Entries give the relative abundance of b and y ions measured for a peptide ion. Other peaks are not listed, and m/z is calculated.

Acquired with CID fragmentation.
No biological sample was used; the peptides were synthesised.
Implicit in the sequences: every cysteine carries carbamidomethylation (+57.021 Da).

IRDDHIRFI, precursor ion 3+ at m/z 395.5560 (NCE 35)
- 385.219: 100 <b3>
- 548.355: 98 <y4>
- 343.211: 71 <y5^2>
- 435.271: 64 <y3>
- 319.156: 61 <b5^2>
- 536.288: 48 <y8^2>
- 500.246: 34 <b4>
- 637.305: 20 <b5>
- 527.283: 14 <b8^2>
- 375.698: 13 <b6^2>
- 453.749: 12 <b7^2>
- 400.724: 12 <y6^2>
- 270.192: 6 <b2>
- 458.238: 6 <y7^2>
- 279.170: 5 <y2>
- 274.681: 3 <y4^2>
- 132.102: 2 <y1>
- 250.627: 2 <b4^2>
- 685.414: 1 <y5>
- 218.139: 1 <y3^2>
- 750.389: 1 <b6>
- 193.113: 1 <b3^2>
- 800.441: 1 <y6>
- 915.468: 1 <y7>

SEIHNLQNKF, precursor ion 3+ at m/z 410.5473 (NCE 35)
- 507.280: 100 <y8^2>
- 217.082: 18 <b2>
- 450.738: 8 <y7^2>
- 166.086: 7 <y1>
- 532.778: 7 <b9^2>
- 536.283: 7 <y4>
- 325.187: 5 <y5^2>
- 571.801: 5 <y9^2>
- 382.208: 5 <y6^2>
- 347.680: 4 <b6^2>
- 581.268: 3 <b5>
- 763.410: 3 <y6>
- 330.166: 2 <b3>
- 291.138: 2 <b5^2>
- 649.367: 1 <y5>
- 294.181: 1 <y2>
- 467.225: 1 <b4>
- 694.352: 1 <b6>
- 234.116: 1 <b4^2>
- 268.645: 1 <y4^2>
- 822.410: 1 <b7>
- 936.453: 1 <b8>
- 204.616: 1 <y3^2>
- 408.224: 1 <y3>
- 900.469: 1 <y7>

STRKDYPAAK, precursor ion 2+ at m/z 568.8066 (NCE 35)
- 588.310: 100 <b5>
- 549.303: 88 <y5>
- 495.754: 49 <b9^2>
- 473.283: 32 <b4>
- 751.373: 27 <b6>
- 990.500: 25 <b9>
- 664.330: 16 <y6>
- 919.463: 15 <b8>
- 386.240: 14 <y4>
- 460.235: 12 <b8^2>
- 525.291: 9 <y9^2>
- 218.150: 7 <y2>
- 376.190: 6 <b6^2>
- 792.425: 6 <y7>
- 474.767: 5 <y8^2>
- 289.187: 4 <y3>
- 948.526: 4 <y8>
- 848.426: 4 <b7>
- 189.087: 3 <b2>
- 345.188: 3 <b3>
- 275.155: 1 <y5^2>

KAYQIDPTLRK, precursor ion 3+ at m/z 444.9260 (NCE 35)
- 307.703: 100 <y5^2>
- 719.372: 33 <b6>
- 602.838: 20 <y10^2>
- 614.398: 16 <y5>
- 491.261: 6 <b4>
- 517.346: 5 <y4>
- 567.319: 5 <y9^2>
- 416.298: 4 <y3>
- 593.833: 3 <b10^2>
- 604.345: 3 <b5>
- 365.216: 3 <y6^2>
- 729.425: 2 <y6>
- 363.203: 1 <b3>
- 360.190: 1 <b6^2>
- 200.139: 1 <b2>
- 302.676: 1 <b5^2>
- 303.214: 1 <y2>
- 147.113: 1 <y1>
- 421.758: 1 <y7^2>
- 246.134: 1 <b4^2>
- 842.509: 1 <y7>
- 208.653: 1 <y3^2>
- 515.782: 1 <b9^2>
- 182.105: 1 <b3^2>
- 408.716: 1 <b7^2>
- 459.240: 1 <b8^2>
- 917.473: 1 <b8>
- 970.568: 1 <y8>
- 152.111: 1 <y2^2>
- 259.176: 1 <y4^2>
- 816.425: 1 <b7>

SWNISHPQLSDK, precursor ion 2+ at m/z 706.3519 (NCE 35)
- 687.367: 100 <y6>
- 911.458: 95 <y8>
- 569.796: 40 <y10^2>
- 824.426: 34 <y7>
- 1138.585: 21 <y10>
- 1024.542: 20 <y9>
- 388.162: 19 <b3>
- 1265.591: 19 <b11>
- 274.119: 18 <b2>
- 1063.532: 15 <b9>
- 725.337: 14 <b6>
- 662.836: 11 <y11^2>
- 501.246: 11 <b4>
- 950.448: 10 <b8>
- 462.256: 9 <y4>
- 588.278: 9 <b5>
- 349.172: 7 <y3>
- 456.233: 6 <y8^2>
- 532.270: 5 <b9^2>
- 590.314: 5 <y5>
- 1150.564: 4 <b10>
- 633.299: 3 <b11^2>
- 262.140: 3 <y2>
- 344.187: 3 <y6^2>
- 363.172: 2 <b6^2>
- 822.389: 1 <b7>
- 1324.664: 1 <y11>

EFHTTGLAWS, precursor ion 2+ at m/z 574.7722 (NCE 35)
- 522.251: 100 <b9^2>
- 857.415: 39 <b8>
- 292.129: 13 <y2>
- 786.378: 13 <b7>
- 363.166: 4 <y3>
- 1043.495: 2 <b9>
- 616.273: 1 <b5>
- 429.211: 1 <b8^2>
- 533.272: 1 <y5>
- 414.177: 1 <b3>
- 515.225: 1 <b4>
- 735.367: 1 <y7>
- 872.426: 1 <y8>
- 634.320: 1 <y6>
- 673.294: 1 <b6>
- 476.250: 1 <y4>
- 436.717: 1 <y8^2>
- 277.118: 1 <b2>
- 1019.495: 1 <y9>

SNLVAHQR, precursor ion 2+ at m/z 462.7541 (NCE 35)
- 750.389: 100 <b7>
- 175.119: 65 <y1>
- 440.236: 46 <y3>
- 511.274: 16 <y4>
- 419.238: 11 <y7^2>
- 375.698: 11 <b7^2>
- 362.217: 10 <y6^2>
- 414.235: 10 <b4>
- 610.342: 9 <y5>
- 315.166: 7 <b3>
- 202.082: 7 <b2>
- 723.426: 5 <y6>
- 485.272: 4 <b5>
- 303.178: 3 <y2>
- 622.331: 3 <b6>
- 256.140: 2 <y4^2>

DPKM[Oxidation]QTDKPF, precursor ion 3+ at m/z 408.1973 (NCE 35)
- 506.261: 100 <y4>
- 359.165: 56 <b6^2>
- 391.234: 43 <y3>
- 607.309: 18 <y5>
- 308.642: 11 <b5^2>
- 554.279: 9 <y9^2>
- 253.634: 8 <y4^2>
- 488.217: 8 <b4>
- 263.139: 8 <y2>
- 529.253: 8 <b9^2>
- 304.158: 6 <y5^2>
- 213.087: 5 <b2>
- 368.187: 5 <y6^2>
- 616.276: 4 <b5>
- 166.086: 4 <y1>
- 441.705: 3 <y7^2>
- 244.612: 3 <b4^2>
- 416.679: 2 <b7^2>
- 480.726: 2 <b8^2>
- 717.324: 1 <b6>
- 735.367: 1 <y6>
- 196.121: 1 <y3^2>
- 882.403: 1 <y7>
- 832.351: 1 <b7>
- 171.095: 1 <b3^2>
- 960.445: 1 <b8>

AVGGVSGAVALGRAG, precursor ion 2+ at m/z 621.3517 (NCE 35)
- 548.317: 100 <b13^2>
- 583.836: 51 <b14^2>
- 858.479: 42 <y10>
- 360.199: 34 <y4>
- 544.320: 28 <y6>
- 882.504: 23 <b11>
- 473.283: 19 <y5>
- 771.447: 16 <y9>
- 643.389: 16 <y7>
- 698.383: 16 <b9>
- 769.420: 12 <b10>
- 384.224: 10 <b5>
- 599.315: 9 <b8>
- 1071.591: 8 <y13>
- 939.526: 7 <b12>
- 285.156: 7 <b4>
- 714.426: 6 <y8>
- 303.178: 6 <y3>
- 471.256: 5 <b6>
- 528.278: 5 <b7>
- 536.299: 4 <y13^2>
- 957.548: 3 <y11>
- 1014.569: 1 <y12>
- 1095.627: 1 <b13>
- 228.134: 1 <b3>
- 386.227: 1 <y9^2>
- 479.277: 1 <y11^2>
- 322.198: 1 <y7^2>
- 1170.659: 1 <y14>
- 1166.664: 1 <b14>

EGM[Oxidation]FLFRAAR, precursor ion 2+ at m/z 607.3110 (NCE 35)
- 542.790: 100 <y9^2>
- 1039.503: 18 <b9>
- 317.193: 8 <y3>
- 514.279: 6 <y8^2>
- 897.429: 5 <b7>
- 594.259: 4 <b5>
- 175.119: 4 <y1>
- 473.294: 4 <y4>
- 620.363: 3 <y5>
- 484.737: 3 <b8^2>
- 520.255: 3 <b9^2>
- 246.156: 3 <y2>
- 880.515: 2 <y7>
- 1084.572: 2 <y9>
- 334.107: 2 <b3>
- 968.466: 2 <b8>
- 481.175: 2 <b4>
- 733.447: 2 <y6>
- 367.227: 1 <y6^2>
- 741.328: 1 <b6>
- 187.071: 1 <b2>
- 449.218: 1 <b7^2>
- 1027.551: 1 <y8>

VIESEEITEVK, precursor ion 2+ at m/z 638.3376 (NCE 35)
- 1063.515: 100 <y9>
- 934.473: 39 <y8>
- 476.271: 25 <y4>
- 718.398: 21 <y6>
- 213.160: 16 <b2>
- 589.356: 15 <y5>
- 800.404: 13 <b7>
- 1129.562: 13 <b10>
- 847.441: 11 <y7>
- 375.224: 9 <y3>
- 901.451: 8 <b8>
- 342.202: 7 <b3>
- 558.277: 7 <b5>
- 1030.494: 6 <b9>
- 687.320: 6 <b6>
- 246.181: 5 <y2>
- 532.261: 5 <y9^2>
- 429.234: 3 <b4>
- 1176.599: 2 <y10>
- 424.224: 1 <y7^2>
- 295.181: 1 <y5^2>

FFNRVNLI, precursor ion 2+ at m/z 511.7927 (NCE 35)
- 446.245: 100 <b7^2>
- 728.441: 36 <y6>
- 778.399: 32 <b6>
- 891.484: 32 <b7>
- 664.357: 23 <b5>
- 245.186: 14 <y2>
- 565.288: 12 <b4>
- 295.144: 11 <b2>
- 389.703: 7 <b6^2>
- 359.229: 7 <y3>
- 458.297: 6 <y4>
- 875.510: 4 <y7>
- 364.724: 3 <y6^2>
- 614.398: 3 <y5>
- 409.187: 2 <b3>
- 283.148: 1 <b4^2>
- 332.682: 1 <b5^2>